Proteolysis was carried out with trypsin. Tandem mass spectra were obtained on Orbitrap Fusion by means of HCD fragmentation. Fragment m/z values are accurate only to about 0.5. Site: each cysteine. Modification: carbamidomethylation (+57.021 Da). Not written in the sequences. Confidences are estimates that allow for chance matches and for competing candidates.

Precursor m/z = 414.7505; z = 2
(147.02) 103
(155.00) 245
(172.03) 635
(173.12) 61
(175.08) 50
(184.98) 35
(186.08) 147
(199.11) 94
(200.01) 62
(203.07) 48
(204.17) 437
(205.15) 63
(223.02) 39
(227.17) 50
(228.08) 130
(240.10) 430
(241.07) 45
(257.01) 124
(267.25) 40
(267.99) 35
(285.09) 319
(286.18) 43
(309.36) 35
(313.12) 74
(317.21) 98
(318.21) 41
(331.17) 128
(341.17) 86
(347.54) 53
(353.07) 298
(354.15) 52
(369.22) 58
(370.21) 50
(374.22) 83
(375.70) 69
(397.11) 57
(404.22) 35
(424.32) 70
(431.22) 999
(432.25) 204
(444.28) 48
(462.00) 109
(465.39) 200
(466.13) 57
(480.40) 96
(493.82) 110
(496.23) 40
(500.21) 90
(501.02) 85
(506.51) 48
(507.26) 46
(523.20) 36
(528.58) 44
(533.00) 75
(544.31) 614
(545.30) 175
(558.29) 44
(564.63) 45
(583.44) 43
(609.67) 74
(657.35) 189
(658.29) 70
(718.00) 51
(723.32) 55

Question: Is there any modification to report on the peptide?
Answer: No modifications to list.

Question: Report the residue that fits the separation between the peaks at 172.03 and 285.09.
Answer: The spacing of 113.06 matches leucine or isoleucine (L/I), whose residue mass is 113.08.

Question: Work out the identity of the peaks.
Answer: y1 at 147.02, y2 at 204.17, y3 at 317.21, y4 at 374.22, y5 at 431.22, y6 at 544.31, y7 at 657.35, b2 at 172.03, b3 at 285.09, y2-18 at 186.08, b2-17 at 155.00, a3 at 257.01, y5 13C at 432.25, y6 13C at 545.30, y7 13C at 658.29

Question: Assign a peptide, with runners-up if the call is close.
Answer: GNLLGGLGK, probability 99%

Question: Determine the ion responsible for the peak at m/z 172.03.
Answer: m/z 172.03 is due to b2, that is, the first 2 residues (GN), charge 1+.

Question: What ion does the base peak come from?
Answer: The ion observed at m/z 431.22 is y5. It represents the last 5 residues (GGLGK), charge 1+.